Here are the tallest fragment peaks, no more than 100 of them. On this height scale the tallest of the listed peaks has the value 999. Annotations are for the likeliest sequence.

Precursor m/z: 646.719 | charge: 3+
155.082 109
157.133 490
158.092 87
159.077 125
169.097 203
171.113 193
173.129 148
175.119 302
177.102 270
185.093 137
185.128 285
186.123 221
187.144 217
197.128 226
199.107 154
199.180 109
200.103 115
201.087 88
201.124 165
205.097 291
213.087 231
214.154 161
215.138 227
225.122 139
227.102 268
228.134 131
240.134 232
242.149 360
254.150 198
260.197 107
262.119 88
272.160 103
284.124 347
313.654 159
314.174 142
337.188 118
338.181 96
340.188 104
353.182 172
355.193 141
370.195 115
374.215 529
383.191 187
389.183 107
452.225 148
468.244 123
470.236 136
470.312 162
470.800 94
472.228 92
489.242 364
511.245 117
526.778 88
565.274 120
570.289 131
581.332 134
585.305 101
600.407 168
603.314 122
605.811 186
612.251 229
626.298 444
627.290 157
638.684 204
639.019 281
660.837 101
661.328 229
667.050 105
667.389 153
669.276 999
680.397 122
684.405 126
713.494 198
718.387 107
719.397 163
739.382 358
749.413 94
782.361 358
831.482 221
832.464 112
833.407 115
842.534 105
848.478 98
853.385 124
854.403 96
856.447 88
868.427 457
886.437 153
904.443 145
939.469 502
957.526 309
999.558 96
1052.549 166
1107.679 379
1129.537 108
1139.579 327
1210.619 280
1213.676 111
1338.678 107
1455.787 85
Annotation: y2 +IK (260.197), y6 (600.407), y7 +L (713.494), y8 +E (842.534), y11 +PAP (1107.679), b2 +FG (205.097), b3 +G (262.119), b7 (718.387), b10 +IPA (999.558), a2 (177.102)
Suggested sequence: FGGSLAK(+57.02)IPAPELGAIVIK (doubtful)
Precursor neutral mass: 1937.135 Da

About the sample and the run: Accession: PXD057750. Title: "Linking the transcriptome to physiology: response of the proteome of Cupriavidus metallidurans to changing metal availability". Organism: Cupriavidus metallidurans CH34. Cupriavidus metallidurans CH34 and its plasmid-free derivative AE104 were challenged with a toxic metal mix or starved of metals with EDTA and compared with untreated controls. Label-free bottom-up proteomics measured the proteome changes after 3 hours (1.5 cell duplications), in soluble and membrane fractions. Enzyme: trypsin. Run on Orbitrap Exploris 480, fragmented with HCD.